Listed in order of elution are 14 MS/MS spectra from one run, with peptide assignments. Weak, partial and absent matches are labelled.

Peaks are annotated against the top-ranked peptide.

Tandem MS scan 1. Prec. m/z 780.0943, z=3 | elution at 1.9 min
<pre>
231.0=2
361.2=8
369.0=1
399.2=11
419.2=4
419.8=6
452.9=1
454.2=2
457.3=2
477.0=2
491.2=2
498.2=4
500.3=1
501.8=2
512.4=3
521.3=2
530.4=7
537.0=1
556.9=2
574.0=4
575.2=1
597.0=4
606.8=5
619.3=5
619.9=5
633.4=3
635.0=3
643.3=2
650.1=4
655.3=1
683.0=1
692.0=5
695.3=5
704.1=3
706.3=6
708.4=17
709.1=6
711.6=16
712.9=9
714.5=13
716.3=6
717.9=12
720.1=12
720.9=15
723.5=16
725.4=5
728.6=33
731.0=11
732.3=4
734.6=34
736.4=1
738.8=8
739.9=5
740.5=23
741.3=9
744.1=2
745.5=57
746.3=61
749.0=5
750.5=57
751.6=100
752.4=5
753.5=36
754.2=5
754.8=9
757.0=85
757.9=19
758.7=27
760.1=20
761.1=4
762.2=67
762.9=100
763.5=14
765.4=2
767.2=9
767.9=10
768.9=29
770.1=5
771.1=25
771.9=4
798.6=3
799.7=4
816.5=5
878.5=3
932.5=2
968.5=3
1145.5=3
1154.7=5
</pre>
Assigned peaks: nothing assigned
Proposed peptide: none found

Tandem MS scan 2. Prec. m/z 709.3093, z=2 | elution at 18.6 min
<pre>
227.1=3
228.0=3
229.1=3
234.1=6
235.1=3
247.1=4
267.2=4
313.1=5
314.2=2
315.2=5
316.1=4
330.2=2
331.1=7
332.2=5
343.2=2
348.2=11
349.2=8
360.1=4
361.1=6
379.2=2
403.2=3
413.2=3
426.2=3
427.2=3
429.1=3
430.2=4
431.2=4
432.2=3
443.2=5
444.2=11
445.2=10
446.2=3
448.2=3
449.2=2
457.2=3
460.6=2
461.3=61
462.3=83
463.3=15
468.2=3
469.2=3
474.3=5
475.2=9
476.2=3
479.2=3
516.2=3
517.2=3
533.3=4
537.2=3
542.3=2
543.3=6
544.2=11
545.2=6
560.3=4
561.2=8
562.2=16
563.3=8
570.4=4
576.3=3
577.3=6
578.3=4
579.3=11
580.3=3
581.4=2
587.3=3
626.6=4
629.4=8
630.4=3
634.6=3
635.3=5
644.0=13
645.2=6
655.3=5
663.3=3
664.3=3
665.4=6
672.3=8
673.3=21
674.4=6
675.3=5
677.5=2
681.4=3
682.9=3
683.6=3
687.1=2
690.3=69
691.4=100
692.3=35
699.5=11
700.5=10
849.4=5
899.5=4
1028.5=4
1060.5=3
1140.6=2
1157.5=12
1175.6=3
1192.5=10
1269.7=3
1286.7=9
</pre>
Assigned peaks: nothing assigned
Proposed peptide: unidentified

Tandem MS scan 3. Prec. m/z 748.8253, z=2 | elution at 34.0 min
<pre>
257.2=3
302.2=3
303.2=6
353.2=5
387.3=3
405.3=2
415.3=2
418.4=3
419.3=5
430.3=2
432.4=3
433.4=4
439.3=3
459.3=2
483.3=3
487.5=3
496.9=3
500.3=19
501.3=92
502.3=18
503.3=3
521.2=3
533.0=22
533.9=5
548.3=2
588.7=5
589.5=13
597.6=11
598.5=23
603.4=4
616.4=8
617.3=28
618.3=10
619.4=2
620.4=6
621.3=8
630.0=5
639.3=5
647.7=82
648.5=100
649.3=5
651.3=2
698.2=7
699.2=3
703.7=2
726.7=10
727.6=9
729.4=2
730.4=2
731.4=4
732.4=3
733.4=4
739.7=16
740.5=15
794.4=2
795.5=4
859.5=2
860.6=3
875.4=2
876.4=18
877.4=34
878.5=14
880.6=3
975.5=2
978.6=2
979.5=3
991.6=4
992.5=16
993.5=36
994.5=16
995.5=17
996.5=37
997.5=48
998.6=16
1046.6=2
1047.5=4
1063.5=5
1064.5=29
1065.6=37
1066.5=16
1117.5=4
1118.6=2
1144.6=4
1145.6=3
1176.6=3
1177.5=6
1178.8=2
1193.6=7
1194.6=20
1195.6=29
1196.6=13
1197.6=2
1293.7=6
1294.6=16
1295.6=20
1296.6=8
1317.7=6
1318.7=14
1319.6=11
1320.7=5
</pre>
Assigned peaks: nothing assigned
Proposed peptide: no peptide assigned

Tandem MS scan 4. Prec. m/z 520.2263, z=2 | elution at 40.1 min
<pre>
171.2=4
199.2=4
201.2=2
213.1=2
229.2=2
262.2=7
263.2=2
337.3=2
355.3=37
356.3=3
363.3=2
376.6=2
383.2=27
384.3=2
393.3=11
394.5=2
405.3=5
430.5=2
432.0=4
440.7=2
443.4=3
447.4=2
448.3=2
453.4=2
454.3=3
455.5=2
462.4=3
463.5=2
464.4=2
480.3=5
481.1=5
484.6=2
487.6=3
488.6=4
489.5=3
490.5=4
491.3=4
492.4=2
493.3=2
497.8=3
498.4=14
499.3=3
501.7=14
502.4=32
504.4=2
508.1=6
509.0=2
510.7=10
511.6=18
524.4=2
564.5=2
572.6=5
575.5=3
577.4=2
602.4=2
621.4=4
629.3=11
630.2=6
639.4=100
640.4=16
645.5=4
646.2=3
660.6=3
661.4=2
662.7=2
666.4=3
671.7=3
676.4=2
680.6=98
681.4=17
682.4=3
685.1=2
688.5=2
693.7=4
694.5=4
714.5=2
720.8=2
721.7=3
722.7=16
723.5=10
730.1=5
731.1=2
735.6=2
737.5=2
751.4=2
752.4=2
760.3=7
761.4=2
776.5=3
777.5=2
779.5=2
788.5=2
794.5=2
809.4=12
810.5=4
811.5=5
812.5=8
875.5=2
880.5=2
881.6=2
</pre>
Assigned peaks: 262.2 (y2 +DK), 393.3 (y3 +M), 639.4 (y5 +DM), 752.4 (y6 +I), 809.4 (y7 +G), 621.4 (y5-H2O), 383.2 (b4-H2O), 498.4 (b5-H2O), 629.3 (b6-H2O), 760.3 (b7-H2O), 875.5 (b8-H2O), 511.6 (parent-H2O++), 384.3 (b4-H2O M+1), 394.5 (y3 M+1), 499.3 (b5-H2O M+1), 630.2 (b6-H2O M+1), 640.4 (y5 M+1), 761.4 (b7-H2O M+1), 810.5 (y7 M+1)
Proposed peptide: ETGIDMMDK - 98%
Elemental formula: C41H70N10O17S2; Monoisotopic mass: 1038.4362 Da; Matched intensity: 37%; Species: Clostridioides difficile

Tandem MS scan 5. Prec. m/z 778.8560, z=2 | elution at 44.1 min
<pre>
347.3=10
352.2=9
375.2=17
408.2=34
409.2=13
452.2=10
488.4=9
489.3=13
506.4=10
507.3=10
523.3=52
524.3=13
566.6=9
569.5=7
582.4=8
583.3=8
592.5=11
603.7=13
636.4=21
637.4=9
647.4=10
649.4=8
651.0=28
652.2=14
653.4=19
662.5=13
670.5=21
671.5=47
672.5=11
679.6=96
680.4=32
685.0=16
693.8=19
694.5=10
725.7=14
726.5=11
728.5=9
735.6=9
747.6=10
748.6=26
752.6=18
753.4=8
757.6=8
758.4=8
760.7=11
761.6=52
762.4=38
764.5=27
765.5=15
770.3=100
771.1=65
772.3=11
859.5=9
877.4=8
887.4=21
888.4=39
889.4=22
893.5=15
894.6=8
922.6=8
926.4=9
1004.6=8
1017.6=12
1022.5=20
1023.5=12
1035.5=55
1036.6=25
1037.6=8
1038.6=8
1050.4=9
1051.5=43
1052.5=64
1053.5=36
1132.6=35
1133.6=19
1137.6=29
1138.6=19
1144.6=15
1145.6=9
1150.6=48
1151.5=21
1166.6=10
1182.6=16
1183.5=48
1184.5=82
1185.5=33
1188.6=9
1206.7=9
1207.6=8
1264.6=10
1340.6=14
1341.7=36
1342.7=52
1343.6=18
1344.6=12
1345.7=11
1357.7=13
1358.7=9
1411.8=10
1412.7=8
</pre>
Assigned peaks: nothing assigned
Proposed peptide: no peptide assigned

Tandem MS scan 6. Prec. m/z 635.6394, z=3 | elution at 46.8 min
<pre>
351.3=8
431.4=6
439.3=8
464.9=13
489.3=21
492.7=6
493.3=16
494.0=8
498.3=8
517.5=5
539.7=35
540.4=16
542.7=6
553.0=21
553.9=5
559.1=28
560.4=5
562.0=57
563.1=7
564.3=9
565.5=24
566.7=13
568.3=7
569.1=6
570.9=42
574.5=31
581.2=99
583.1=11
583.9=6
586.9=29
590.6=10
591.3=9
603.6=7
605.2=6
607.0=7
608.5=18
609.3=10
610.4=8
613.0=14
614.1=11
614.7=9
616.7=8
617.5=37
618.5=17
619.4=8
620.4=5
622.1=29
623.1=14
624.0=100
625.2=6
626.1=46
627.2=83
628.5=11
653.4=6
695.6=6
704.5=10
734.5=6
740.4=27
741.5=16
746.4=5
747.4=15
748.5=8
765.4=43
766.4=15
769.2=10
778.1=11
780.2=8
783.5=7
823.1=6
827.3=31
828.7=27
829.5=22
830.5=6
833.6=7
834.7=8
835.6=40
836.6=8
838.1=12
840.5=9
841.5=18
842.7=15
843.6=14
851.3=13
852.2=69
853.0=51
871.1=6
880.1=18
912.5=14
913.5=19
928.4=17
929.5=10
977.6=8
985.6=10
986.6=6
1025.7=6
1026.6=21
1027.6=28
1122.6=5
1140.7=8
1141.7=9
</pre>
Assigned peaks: 351.3 (y3 +FGK), 498.3 (y4 +M[+15.9949]), 627.2 (y5 +E), 740.4 (y6 +I), 827.3 (y7 +S), 928.4 (y8 +T), 464.9 (y8++), 1140.7 (y10 +PD), 570.9 (y10++), 564.3 (b5), 765.4 (b7 +SN), 977.6 (b9 +PD), 489.3 (b9++), 539.7 (b10++ +T), 704.5 (b13++ +SIE), 778.1 (b14++ +M[+15.9949]), 880.1 (b16++ +FG), 747.4 (b7-H2O), 574.5 (b11-H2O++), 741.5 (y6 M+1), 748.5 (b7-H2O M+1), 766.4 (b7 M+1), 929.5 (y8 M+1)
Proposed peptide: VIHDVSNPDTSIEM[+15.9949]FGK - 99%
Elemental formula: C82H129N21O29S; Monoisotopic mass: 1903.8986 Da; Matched intensity: 28%; Species: Clostridioides difficile

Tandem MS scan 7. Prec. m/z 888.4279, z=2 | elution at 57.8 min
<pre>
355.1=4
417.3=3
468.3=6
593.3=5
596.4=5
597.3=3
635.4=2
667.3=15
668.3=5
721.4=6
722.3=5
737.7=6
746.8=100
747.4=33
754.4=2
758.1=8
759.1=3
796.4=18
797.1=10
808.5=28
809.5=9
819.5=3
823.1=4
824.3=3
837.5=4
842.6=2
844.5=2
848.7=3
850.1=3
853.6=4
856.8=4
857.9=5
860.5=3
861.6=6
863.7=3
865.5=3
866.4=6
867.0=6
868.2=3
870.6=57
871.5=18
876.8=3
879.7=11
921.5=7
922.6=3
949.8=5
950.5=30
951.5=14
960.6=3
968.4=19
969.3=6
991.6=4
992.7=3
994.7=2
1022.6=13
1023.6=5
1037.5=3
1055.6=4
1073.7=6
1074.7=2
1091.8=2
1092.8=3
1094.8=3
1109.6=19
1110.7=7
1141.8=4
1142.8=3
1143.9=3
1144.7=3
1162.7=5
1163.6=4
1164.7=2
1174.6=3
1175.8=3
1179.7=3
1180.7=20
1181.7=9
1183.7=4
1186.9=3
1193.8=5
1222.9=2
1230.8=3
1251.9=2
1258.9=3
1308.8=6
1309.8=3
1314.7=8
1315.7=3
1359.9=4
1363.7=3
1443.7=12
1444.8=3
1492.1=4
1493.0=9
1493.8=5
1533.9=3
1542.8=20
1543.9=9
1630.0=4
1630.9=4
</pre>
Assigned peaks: 593.3 (y5), 721.4 (y6 +Q), 808.5 (y7 +S), 921.5 (y8 +I), 1022.6 (y9 +T), 1109.6 (y10 +S), 1180.7 (y11 +A), 1308.8 (y12 +Q), 355.1 (b4), 468.3 (b5 +L), 596.4 (b6 +Q), 667.3 (b7 +A), 754.4 (b8 +S), 968.4 (b10 +TI), 1055.6 (b11 +S), 1183.7 (b12 +Q), 1314.7 (b13 +M), 1443.7 (b14 +E), 1542.8 (b15 +V), 1162.7 (y11-H2O), 950.5 (b10-H2O), 1037.5 (b11-H2O), 879.7 (parent-H2O++), 668.3 (b7 M+1), 809.5 (y7 M+1), 922.6 (y8 M+1), 969.3 (b10 M+1), 1023.6 (y9 M+1), 1110.7 (y10 M+1), 1181.7 (y11 M+1), 1309.8 (y12 M+1), 1315.7 (b13 M+1), 1444.8 (b14 M+1), 1543.9 (b15 M+1)
Proposed peptide: [-17.0265]-QGADLQASTISQMEVSK - 99%
Elemental formula: C73H122N20O29S; Monoisotopic mass: 1774.8407 Da; Matched intensity: 40%; Species: Clostridioides difficile

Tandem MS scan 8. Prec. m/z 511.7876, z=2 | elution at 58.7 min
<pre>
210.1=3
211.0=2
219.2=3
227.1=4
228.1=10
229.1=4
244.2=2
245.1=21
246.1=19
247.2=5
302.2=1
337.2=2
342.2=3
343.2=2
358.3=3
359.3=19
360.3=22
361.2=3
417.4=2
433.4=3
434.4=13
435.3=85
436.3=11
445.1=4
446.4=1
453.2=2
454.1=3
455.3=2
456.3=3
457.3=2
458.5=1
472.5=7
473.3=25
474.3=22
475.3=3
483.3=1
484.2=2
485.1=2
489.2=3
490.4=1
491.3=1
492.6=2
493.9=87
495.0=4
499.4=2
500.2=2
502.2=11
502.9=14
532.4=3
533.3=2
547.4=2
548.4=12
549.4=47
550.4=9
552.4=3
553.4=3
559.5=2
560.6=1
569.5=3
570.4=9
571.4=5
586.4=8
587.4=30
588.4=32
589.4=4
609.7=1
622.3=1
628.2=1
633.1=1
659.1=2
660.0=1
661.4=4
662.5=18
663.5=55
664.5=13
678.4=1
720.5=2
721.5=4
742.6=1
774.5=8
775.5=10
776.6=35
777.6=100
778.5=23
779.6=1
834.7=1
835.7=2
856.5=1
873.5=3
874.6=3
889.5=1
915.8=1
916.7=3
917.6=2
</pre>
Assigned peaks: nothing assigned
Proposed peptide: unassigned

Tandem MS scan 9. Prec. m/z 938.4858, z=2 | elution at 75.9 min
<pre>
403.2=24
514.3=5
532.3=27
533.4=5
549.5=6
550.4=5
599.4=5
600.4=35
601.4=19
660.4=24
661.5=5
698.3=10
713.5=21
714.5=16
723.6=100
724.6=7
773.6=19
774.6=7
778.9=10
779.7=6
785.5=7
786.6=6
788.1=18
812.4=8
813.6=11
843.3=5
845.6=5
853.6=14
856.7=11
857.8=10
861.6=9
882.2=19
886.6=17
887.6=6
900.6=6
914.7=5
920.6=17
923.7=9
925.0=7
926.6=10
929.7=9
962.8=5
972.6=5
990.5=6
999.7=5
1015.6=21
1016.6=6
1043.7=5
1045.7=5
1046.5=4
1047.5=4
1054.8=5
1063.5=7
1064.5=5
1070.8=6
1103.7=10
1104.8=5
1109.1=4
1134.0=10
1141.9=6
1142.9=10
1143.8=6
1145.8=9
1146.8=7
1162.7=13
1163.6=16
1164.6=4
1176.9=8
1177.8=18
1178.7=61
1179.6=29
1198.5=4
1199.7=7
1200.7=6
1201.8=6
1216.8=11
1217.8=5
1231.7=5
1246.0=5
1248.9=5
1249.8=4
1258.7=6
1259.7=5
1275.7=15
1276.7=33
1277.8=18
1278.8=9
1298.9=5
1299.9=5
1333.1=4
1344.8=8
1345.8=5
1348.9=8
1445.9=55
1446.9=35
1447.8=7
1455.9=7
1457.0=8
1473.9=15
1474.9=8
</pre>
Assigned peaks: 532.3 (y4), 660.4 (y5 +K), 773.6 (y6 +L), 886.6 (y7 +L), 1015.6 (y8 +E), 1178.7 (y9 +Y), 1277.8 (y10 +V), 1348.9 (y11 +A), 1445.9 (y12 +P), 723.6 (y12++), 788.1 (y13++ +E), 853.6 (y14++ +M), 882.2 (y15++ +G), 599.4 (b6), 698.3 (b7 +V), 861.6 (b8 +Y), 990.5 (b9 +E), 1103.7 (b10 +L), 1216.8 (b11 +L), 1344.8 (b12 +K), 1473.9 (b13 +E), 514.3 (y4-H2O), 972.6 (b9-H2O), 403.2 (y3 or a4), 929.7 (parent-H2O++), 533.4 (y4 M+1), 661.5 (y5 M+1), 774.6 (y6 M+1), 887.6 (y7 M+1), 1016.6 (y8 M+1), 1104.8 (b10 M+1), 1179.6 (y9 M+1), 1217.8 (b11 M+1), 1278.8 (y10 M+1), 1345.8 (b12 M+1), 1446.9 (y12 M+1), 1474.9 (b13 M+1)
Proposed peptide: LGMEPAVYELLKEPMR - 99%
Elemental formula: C84H138N20O24S2; Monoisotopic mass: 1874.9634 Da; Matched intensity: 54%

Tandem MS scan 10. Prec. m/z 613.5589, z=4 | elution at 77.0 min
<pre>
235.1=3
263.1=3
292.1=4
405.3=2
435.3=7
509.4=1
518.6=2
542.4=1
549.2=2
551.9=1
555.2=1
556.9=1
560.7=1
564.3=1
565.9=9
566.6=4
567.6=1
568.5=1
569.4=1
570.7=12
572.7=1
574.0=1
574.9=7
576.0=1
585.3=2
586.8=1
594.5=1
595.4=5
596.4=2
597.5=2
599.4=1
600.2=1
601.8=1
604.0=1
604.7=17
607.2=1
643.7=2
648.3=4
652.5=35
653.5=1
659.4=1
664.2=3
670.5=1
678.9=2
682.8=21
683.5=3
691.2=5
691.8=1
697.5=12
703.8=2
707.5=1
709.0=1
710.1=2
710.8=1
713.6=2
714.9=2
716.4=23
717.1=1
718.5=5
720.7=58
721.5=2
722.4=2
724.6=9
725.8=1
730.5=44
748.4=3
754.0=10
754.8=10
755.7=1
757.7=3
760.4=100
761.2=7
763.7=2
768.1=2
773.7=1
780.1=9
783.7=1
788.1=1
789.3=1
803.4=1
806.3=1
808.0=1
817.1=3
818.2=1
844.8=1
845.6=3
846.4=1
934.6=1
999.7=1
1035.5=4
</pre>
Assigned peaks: 760.4 (y7), 652.5 (y12++), 817.1 (y15++ +DTL), 697.5 (y19+++), 730.5 (y20+++ +V), 263.1 (b2 +DF), 1035.5 (b9), 574.9 (b10++ +L), 724.6 (y20-H2O+++), 565.9 (b10-H2O++), 780.1 (b14-H2O++), 235.1 (a2)
Proposed peptide: DFVSKELDTLPAEMDKTGVMPK - 90%
Elemental formula: C107H175N25O36S2; Monoisotopic mass: 2450.2073 Da; Matched intensity: 45%; Species: Clostridioides difficile

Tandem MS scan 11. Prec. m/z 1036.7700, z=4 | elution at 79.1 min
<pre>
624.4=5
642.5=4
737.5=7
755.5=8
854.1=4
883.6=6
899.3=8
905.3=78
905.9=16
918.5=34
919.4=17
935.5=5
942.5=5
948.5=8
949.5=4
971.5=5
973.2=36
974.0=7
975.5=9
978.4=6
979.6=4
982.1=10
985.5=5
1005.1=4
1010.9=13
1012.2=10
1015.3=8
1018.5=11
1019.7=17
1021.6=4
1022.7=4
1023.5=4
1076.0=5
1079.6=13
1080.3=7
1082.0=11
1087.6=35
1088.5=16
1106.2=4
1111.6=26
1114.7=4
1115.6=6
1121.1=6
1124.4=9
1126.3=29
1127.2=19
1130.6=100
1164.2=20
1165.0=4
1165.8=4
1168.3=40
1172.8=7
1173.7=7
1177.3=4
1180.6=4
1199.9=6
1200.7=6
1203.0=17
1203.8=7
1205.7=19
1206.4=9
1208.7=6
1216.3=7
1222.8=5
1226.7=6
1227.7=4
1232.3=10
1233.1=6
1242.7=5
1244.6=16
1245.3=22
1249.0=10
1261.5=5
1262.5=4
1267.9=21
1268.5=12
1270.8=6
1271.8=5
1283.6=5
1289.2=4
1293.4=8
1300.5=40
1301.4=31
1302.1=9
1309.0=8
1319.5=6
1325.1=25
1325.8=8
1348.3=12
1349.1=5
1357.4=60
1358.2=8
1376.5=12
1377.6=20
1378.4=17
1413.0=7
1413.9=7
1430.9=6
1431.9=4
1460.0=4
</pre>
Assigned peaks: nothing assigned
Proposed peptide: unassigned

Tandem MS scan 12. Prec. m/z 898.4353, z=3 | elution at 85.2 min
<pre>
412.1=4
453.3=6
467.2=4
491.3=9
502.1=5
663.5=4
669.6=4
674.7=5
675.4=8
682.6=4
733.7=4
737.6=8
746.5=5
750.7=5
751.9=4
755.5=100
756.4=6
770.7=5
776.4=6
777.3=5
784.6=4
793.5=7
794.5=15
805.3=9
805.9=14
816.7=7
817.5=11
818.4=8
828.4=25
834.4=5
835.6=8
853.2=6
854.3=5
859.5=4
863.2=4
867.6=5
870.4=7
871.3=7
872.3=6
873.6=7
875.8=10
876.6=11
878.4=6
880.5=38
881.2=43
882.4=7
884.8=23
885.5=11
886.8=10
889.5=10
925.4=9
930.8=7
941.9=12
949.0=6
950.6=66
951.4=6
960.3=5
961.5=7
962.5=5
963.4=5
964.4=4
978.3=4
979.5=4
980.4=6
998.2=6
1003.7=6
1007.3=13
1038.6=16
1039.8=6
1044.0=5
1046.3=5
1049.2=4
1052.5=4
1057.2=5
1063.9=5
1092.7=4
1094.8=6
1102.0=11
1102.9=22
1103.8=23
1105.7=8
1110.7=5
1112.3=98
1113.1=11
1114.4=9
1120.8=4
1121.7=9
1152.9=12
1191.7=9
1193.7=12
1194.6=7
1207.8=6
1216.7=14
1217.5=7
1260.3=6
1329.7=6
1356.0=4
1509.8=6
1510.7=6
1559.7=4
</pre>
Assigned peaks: 491.3 (y4), 834.4 (y7 +DEV), 1191.7 (y10 +NNE), 828.4 (y14++), 884.8 (y15++ +I), 950.6 (y16++ +M), 1007.3 (y17++ +I), 1112.3 (y19++ +PL), 794.5 (b7), 925.4 (b8 +M), 1038.6 (b9 +I), 1102.0 (b19++), 1152.9 (b20++ +T), 1216.7 (b21++ +Q), 453.3 (b4-H2O), 1039.8 (b9 M+1)
Proposed peptide: ELDIPLIMIDTTFNNEDEVTQSR - 99%
Elemental formula: C115H185N29O43S; Monoisotopic mass: 2692.2902 Da; Matched intensity: 32%

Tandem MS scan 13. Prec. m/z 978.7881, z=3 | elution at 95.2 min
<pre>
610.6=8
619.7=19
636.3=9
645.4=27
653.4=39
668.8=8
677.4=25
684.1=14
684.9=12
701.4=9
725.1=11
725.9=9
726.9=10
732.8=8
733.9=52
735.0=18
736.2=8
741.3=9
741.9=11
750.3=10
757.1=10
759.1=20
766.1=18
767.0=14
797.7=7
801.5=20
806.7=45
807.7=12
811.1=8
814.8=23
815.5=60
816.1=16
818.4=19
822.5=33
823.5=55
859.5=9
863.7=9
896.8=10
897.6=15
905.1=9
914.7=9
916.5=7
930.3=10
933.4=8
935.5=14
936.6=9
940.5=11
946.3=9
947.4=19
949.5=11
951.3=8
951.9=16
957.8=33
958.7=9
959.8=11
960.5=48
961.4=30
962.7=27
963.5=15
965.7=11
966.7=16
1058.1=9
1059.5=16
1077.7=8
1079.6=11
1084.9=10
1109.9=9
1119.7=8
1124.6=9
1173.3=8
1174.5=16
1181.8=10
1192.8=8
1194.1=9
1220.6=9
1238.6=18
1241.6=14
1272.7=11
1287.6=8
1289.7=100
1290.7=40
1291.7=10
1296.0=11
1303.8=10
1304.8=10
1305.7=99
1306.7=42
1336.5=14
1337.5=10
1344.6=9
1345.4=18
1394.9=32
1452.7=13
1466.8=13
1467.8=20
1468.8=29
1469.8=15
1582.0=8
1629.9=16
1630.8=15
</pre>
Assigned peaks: 818.4 (y7), 965.7 (y8 +M[+15.9949]), 1079.6 (y9 +N), 1305.7 (y11 +PE), 653.4 (y11++), 1468.8 (y12 +Y), 1582.0 (y13 +I), 962.7 (y16++ +QVD), 797.7 (b6), 677.4 (b11++), 1466.8 (b12 +I), 733.9 (b12++), 1629.9 (b13 +Y), 815.5 (b13++), 1109.9 (b18++), 1345.4 (b22++), 1394.9 (b23++ +V), 806.7 (b13-H2O++), 1238.6 (b10 or b20++), 1306.7 (y11 M+1), 1469.8 (y12 M+1), 1630.8 (b13 M+1)
Proposed peptide: WSEEHKDVQVDIYPENM[+15.9949]TEENVVK - 99%
Elemental formula: C127H192N32O46S; Monoisotopic mass: 2933.3389 Da; Matched intensity: 34%

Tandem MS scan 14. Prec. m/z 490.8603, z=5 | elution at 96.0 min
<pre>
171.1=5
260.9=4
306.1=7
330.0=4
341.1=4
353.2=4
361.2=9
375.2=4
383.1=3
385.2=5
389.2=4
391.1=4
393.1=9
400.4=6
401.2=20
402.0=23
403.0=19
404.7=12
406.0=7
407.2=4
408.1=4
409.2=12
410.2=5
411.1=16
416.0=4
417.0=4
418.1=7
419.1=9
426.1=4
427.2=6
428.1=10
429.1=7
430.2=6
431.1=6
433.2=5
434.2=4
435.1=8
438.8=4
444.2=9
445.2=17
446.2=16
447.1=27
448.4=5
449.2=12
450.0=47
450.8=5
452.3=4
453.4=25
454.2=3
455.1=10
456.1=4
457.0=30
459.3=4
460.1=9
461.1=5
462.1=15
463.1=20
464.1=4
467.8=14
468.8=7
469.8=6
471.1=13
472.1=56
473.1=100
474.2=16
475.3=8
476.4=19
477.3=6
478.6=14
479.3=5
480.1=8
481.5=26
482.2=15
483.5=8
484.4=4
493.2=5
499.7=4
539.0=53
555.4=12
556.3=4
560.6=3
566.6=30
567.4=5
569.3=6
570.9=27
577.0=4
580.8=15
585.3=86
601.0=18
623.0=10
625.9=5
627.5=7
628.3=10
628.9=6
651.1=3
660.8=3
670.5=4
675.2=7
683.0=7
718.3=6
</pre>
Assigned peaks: nothing assigned
Proposed peptide: no reliable match

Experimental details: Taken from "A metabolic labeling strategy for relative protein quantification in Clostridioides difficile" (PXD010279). The sample material stems from Clostridioides difficile 630. Experimental condition: strain: 630Δerm; material: cells; extract: cytosolic protein fraction; medium: brain heart infusion (BHI) complex medium; time: late exponential phase; internal standard: 15N-labelled cells grown on 15N-CDCM. Protease used: trypsin. MS2 spectra: CID, acquired on LTQ Orbitrap Velos. Fragment tolerance: 0.5 m/z.